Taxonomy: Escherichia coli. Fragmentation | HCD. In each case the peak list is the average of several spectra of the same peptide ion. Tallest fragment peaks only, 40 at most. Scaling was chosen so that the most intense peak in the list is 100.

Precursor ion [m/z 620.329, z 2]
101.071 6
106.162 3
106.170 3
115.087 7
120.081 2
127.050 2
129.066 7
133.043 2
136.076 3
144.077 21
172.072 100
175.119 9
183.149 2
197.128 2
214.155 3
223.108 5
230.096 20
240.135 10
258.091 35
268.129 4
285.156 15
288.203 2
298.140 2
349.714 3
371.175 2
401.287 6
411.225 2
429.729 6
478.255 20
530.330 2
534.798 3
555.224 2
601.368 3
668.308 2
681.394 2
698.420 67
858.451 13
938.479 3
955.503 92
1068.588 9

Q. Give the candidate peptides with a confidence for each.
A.
1. [Carbamyl]-QLPC[Carbamidomethyl]PAELLR [99%]

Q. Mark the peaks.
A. 101.071 imm. Q, 133.043 imm. C(cam), 144.077 a1, 172.072 b1, 175.119 y1, 230.096 internal PC[Carbamidomethyl]-CO, 258.091 internal PC[Carbamidomethyl], 268.129 b2-NH3, 285.156 b2, 288.203 y2, 298.140 internal PAE, 349.714 y6^2+, 371.175 internal LPC[Carbamidomethyl], 401.287 y3, 411.225 internal PAEL, 429.729 y7^2+, 478.255 y8^2+, 530.330 y4, 534.798 y9^2+, 555.224 internal PC[Carbamidomethyl]PAE, 601.368 y5, 668.308 internal PC[Carbamidomethyl]PAEL, 681.394 y6-NH3, 698.420 y6, 858.451 y7, 938.479 y8-NH3, 955.503 y8, 1068.588 y9

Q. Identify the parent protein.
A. Tryptophanase (tnaA, P0A853), residues 410 to 419.

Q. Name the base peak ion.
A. m/z 172.072: b1, the first residue (Q), charge 1+.

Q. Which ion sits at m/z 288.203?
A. m/z 288.203 = y2; the last 2 residues (LR), charge 1+.